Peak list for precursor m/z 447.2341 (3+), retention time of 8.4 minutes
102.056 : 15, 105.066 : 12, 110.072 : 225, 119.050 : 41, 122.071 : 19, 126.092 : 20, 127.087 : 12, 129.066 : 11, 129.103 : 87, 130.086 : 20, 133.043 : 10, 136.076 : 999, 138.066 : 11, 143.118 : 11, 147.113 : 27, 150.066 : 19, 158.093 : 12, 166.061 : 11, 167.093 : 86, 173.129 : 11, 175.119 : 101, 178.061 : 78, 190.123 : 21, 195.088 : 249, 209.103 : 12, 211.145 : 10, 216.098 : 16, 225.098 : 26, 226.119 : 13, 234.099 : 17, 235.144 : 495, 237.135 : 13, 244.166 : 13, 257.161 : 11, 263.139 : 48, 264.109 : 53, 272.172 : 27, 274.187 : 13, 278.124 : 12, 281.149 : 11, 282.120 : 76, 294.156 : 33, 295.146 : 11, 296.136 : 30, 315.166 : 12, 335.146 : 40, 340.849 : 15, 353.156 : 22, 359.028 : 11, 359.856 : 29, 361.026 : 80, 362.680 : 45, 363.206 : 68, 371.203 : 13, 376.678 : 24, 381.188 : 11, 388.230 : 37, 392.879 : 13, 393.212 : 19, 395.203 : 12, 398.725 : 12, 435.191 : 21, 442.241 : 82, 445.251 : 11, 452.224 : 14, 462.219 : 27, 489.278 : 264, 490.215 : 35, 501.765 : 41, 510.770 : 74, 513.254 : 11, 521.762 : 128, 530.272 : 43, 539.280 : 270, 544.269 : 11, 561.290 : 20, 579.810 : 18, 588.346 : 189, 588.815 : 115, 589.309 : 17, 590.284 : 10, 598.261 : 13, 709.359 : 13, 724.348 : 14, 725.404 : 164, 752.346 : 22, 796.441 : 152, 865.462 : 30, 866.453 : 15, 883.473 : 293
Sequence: YVGHSAHVTNVR
Estimated confidence: near certain
Competing matches: n/a
Modifications: none; Chemical formula: C58H90N20O17; Theoretical neutral mass: 1338.6793 Da; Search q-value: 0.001
Explained peaks: Imm-H (110.072), Imm-Y (136.076), y1-NH3 (158.093), int. GH-CO (167.093), y1 (175.119), int. GH (195.088), int. AH (209.103), int. TN (216.098), int. HS (225.098), a2 (235.144), int. HV (237.135), y2-NH3 (257.161), b2 (263.139), int. GHS-H2O (264.109), y2 (274.187), int. HSA-H2O (278.124), int. GHS (282.120), int. VGH (294.156), int. HSA (296.136), int. VTN (315.166), y9 3+ (340.849), int. GHSA (353.156), y10 3+ (359.856), y6 2+ (363.206), y3-NH3 (371.203), b7 2+ (376.678), int. VGHS (381.188), y3 (388.230), y11 3+ (392.879), y11 3+ M+1 (393.212), int. SAHV (395.203), y7 2+ (398.725), y8 2+ (442.241), int. HVTN (452.224), y4 (489.278), y9-H2O 2+ (501.765), y9 2+ (510.770), y10-H2O 2+ (530.272), y10 2+ (539.280), y11-H2O 2+ (579.810), y5 (588.346), y11 2+ (588.815), a7 (724.348), y6 (725.404), b7 (752.346), y7 (796.441), y8-H2O (865.462), y8-NH3 (866.453), y8 (883.473)

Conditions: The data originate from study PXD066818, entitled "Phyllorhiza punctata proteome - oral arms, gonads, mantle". Enzyme used for proteolysis: trypsin. The data come from Q Exactive HF.